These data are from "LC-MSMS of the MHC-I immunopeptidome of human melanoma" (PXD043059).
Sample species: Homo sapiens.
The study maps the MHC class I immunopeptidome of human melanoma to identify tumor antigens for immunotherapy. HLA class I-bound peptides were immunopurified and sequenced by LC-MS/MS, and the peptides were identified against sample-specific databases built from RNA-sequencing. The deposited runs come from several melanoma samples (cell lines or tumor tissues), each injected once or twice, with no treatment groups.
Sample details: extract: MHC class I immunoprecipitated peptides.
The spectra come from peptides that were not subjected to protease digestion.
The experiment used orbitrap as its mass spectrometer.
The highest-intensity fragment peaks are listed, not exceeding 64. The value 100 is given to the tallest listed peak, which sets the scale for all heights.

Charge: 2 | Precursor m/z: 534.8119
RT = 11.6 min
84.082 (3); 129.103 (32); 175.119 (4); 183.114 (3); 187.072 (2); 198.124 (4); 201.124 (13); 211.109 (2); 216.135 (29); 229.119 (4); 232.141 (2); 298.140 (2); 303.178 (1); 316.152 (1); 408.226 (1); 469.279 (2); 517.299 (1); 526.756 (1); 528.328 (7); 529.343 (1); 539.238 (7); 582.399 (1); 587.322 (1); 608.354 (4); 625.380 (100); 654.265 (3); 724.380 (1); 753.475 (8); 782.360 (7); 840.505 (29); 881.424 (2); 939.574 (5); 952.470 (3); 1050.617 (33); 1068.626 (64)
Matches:
- EVSKPPKQR (near certain)
Theoretical neutral mass: 1067.6087 Da
Protein: Axin-2 (AXIN2, Q9Y2T1)
Organism: Homo sapiens
Neutral mass: 1067.609 Da
Stretches of unproven order: P6-K7
Identified fragments:
175.119 → y(1)
303.178 → y(2)
528.328 → y(4)
625.380 → y(5)
753.475 → y(6)
840.505 → y(7)
939.574 → y(8)
229.119 → b(2)
316.152 → b(3)
608.354 → y(5)-NH3
211.109 → b(2)-H2O
298.140 → b(3)-H2O
201.124 → a(2)
1068.626 → p
198.124 → int SK-H2O
216.135 → int SK
84.082 → K-NH3 immonium